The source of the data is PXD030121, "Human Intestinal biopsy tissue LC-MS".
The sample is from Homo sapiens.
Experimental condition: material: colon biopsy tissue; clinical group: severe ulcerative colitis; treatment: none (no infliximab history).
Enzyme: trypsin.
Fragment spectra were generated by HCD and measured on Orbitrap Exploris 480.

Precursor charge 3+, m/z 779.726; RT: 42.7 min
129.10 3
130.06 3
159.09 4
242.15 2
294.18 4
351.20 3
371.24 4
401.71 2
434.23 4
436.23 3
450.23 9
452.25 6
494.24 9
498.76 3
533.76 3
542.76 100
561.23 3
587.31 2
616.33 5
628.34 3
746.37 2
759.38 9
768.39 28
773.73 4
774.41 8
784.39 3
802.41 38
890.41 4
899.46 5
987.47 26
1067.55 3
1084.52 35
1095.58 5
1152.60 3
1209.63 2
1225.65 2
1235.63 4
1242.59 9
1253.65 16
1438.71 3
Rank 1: KISSEAWPPVGTPPSSESEPVR (99%)
PTMs: none
Chemical formula: C103H161N27O35
Monoisotopic mass: 2336.1648 Da
Intensity explained: 93%
Cleavages seen: 11 of 21
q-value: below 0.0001
Protein match: Hematopoietic lineage cell-specific protein (HCLS1, P14317)
Protein positions: 297-318
Taxon: Homo sapiens
Observed mass: 2336.156 Da
Identified fragments: y3 at 371.24; y5 at 587.31; y8 at 890.41; y9 at 987.47; y9 2+ at 494.24; y10 at 1084.52; y10 2+ at 542.76; y12 at 1242.59; y14 at 1438.71; y15 2+ at 768.39; b6 at 616.33; b7 at 802.41; b7 2+ at 401.71; b8 at 899.46; b8 2+ at 450.23; b9 2+ at 498.76; b10 at 1095.58; b11 at 1152.60; b12 at 1253.65; y10-H2O 2+ at 533.76; b7-H2O at 784.39; b12-H2O at 1235.63; b15-NH3 2+ at 759.38; a7 at 774.41; a12 at 1225.65; precursor-H2O 3+ at 773.73; PPV internal at 294.18; PPVG internal at 351.20; PPVGT internal at 452.25; imm. W at 159.09